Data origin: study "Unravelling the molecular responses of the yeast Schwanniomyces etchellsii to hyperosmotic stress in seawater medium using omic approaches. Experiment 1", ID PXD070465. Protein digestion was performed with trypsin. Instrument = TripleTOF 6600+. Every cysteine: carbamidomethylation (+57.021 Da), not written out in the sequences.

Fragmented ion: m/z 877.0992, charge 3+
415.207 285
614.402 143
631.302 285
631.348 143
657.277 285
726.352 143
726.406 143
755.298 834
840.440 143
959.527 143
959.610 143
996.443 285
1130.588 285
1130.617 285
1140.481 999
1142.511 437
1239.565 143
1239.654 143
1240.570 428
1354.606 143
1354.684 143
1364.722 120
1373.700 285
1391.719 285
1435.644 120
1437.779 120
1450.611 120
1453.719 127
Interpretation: FQETIANLNVFLVGSGAIGCEMMK, 60%
Precursor neutral mass: 2628.276 Da
Explained peaks: 755.298 -> y(6), 996.443 -> y(9), 1130.588 -> b(10), 1140.481 -> y(11), 1239.565 -> y(12), 1373.700 -> b(12)-NH3